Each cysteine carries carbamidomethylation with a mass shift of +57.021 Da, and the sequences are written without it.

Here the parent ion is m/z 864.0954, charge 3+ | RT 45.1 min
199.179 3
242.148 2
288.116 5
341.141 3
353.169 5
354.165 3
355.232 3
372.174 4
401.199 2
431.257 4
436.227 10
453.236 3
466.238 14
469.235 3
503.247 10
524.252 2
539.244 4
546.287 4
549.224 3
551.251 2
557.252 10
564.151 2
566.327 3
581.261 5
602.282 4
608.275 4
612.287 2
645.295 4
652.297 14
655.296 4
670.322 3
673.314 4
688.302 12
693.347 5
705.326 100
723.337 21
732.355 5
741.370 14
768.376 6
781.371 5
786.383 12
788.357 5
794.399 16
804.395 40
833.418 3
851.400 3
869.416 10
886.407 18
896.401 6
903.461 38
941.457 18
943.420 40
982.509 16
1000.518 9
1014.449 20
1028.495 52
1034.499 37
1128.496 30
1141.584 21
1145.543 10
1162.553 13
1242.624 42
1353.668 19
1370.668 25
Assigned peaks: 436.227 = y3 +NFR; 551.251 = y4 +D; 608.275 = y5 +G; 705.326 = y6 +P; 353.169 = y6^2; 804.395 = y7 +V; 903.461 = y8 +V; 1034.499 = y9 +M; 1162.553 = y10 +Q; 288.116 = b3 +TAD; 401.199 = b4 +I; 673.314 = b7 +SGQ; 1000.518 = b10 +ITL; 688.302 = y6-NH3; 786.383 = y7-H2O; 1145.543 = y10-NH3; 655.296 = b7-H2O; 768.376 = b8-H2O; 869.416 = b9-H2O; 982.509 = b10-H2O; 242.148 = int QI; 557.252 = int PETTQ
Proposed peptide: TADISGQITLPETTQMVVPGDNFR
Confidence in the match: near certain
Competing matches: none
Molecular formula: C111H180N30O39S | Theoretical neutral mass: 2589.2745 Da | Precursor error: -3.9 ppm | Bonds covered: 12 of 23 | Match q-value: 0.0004 | Protein: Elongation factor Tu (PPAR00522_LOCUS2079, A0A7S0UPJ5) | Residues the ladder does not order: T1-D3, S5-Q7, I8-L10, P11-T14, N22-R24
Probably co-isolated: ELEMVWCCNELNAGYAADGYAR, 3+, precursor 864.70. Ions: 372.174 = b3; 466.238 = y4; 581.261 = y5; 602.282 = b5; 652.297 = y6; 723.337 = y7; 788.357 = b6; 943.420 = y9; 1014.449 = y10; 1128.496 = y11

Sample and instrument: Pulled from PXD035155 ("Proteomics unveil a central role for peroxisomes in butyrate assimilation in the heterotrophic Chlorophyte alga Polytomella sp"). Taxon: Polytomella sp. SAG 198.80. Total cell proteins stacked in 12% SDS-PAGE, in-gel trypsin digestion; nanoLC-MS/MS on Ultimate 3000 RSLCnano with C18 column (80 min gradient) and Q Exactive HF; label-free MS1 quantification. Recorded for this sample: strain: SAG 198.80; material: cells; medium: HAP medium with acetate (1 gC/L); time: exponential growth phase. Protease for the digest: trypsin. The instrument in this experiment was Q Exactive HF.